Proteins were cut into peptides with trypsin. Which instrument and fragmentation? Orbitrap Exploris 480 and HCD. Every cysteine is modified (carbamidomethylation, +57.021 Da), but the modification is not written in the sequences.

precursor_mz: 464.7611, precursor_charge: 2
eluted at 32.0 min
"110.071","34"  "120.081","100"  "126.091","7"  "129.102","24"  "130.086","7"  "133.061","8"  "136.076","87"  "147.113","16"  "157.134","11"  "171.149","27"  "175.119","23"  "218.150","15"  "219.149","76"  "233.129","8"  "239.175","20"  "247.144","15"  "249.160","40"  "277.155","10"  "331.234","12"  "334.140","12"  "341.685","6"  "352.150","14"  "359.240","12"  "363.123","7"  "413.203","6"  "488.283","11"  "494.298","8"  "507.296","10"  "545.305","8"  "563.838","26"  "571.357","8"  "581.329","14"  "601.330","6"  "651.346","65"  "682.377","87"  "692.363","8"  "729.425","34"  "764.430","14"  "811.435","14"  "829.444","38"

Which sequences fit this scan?
VFTSYLAK (prob. 99%)

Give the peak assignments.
{"120.081": "Imm-F", "136.076": "Imm-Y", "682.377": "y6", "219.149": "a2", "249.160": "internal YL-CO", "829.444": "y7", "129.102": "y1-H2O", "147.113": "y1", "247.144": "b2", "218.150": "y2", "581.329": "y5", "811.435": "y7-H2O", "352.150": "internal TSY", "334.140": "internal TSY-H2O", "331.234": "y3", "277.155": "internal YL", "494.298": "y4", "130.086": "y1-NH3"}

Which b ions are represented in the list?
b2.